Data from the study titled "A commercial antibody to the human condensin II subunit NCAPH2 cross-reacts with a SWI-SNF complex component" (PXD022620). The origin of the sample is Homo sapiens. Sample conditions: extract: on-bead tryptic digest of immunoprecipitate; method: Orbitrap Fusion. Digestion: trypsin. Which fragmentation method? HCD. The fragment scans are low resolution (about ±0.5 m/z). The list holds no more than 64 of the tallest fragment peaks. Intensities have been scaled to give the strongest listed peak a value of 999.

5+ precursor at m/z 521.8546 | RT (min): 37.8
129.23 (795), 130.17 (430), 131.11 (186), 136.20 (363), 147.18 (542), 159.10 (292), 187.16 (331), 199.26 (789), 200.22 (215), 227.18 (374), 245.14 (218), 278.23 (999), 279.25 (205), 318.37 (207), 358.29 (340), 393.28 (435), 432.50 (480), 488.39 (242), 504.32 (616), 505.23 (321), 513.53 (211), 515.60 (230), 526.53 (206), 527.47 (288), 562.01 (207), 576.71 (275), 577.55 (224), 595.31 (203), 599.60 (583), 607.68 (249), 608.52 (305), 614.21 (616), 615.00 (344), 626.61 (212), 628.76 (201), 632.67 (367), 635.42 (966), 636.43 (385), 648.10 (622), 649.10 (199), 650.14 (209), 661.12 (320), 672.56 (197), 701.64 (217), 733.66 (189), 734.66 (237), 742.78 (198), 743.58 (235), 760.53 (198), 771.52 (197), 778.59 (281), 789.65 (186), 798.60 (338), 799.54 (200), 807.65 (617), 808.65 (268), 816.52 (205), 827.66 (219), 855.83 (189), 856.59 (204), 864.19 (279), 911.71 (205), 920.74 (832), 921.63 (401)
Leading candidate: IIEHNIRNDKYAGEEGMIEDMK
Confidence: 99%
Other candidates: none in contention
Mass error: +2.1 ppm
Share of listed intensity explained: 35%
Bonds covered: 9 of 21
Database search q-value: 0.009
Source protein: Protein polybromo-1 (PBRM1, Q86U86)
Residues: 570-591
Observed mass: 2604.237 Da
Ions assigned: 136.20 = imm. Y, 147.18 = y1, 199.26 = a2, 227.18 = b2, 278.23 = y2, 318.37 = y5 2+, 393.28 = y3, 595.31 = b15 3+, 614.21 = b16 3+, 635.42 = y5, 636.43 = y5 iso1, 734.66 = b12 2+, 827.66 = b14 2+, 856.59 = y15-H2O 2+, 911.71 = b16-H2O 2+, 920.74 = b16 2+